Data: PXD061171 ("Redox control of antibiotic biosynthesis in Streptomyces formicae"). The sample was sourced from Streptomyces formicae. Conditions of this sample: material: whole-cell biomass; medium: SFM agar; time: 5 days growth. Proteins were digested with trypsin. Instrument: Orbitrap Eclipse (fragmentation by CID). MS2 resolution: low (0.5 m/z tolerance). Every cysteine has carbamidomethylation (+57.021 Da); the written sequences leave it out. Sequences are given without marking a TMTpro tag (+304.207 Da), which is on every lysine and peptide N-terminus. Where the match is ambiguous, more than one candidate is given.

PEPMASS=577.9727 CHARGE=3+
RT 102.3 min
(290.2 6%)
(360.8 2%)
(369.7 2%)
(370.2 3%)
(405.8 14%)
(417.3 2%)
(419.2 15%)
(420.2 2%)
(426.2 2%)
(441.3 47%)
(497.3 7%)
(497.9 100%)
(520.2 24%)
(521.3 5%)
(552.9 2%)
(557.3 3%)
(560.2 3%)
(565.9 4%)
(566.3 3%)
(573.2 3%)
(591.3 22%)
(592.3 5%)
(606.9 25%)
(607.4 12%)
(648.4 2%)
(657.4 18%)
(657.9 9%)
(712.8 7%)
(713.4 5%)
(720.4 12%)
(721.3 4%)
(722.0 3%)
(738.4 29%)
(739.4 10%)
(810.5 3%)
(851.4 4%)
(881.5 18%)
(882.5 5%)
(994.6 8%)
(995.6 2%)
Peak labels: 497.9 is b6^2+, 441.3 is b5^2+, 738.4 is y6, 606.9 is b8^2+, 520.2 is y4, 591.3 is y5, 881.5 is b5, 657.4 is b9^2+, 419.2 is y3, 405.8 is b4^2+, 720.4 is y6-H2O, 994.6 is b6, 497.3 is y9^2+, 290.2 is y2, 882.5 is b5 M+1, 521.3 is y4 M+1, 851.4 is y7, 810.5 is b4, 573.2 is y5-H2O, 722.0 is b10^2+, 420.2 is y3 M+1, 995.6 is b6 M+1, 369.7 is y6^2+, 426.2 is y7^2+, 417.3 is y7-H2O^2+, 648.4 is b9-H2O^2+
Call: TWFAALFATEDR
Confidence: 99%
Mods: only the fixed ones | Formula: C75[13C]7H119N17[15N]2O22 | Intensity explained: 84% | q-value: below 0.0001 | Protein match: enoyl-CoA hydratase (KY5_5599, A0A291QGH4) | Location: 226-237 | Observed mass: 1730.896 Da | Residues whose order the peaks leave open: T1-F3, D11-R12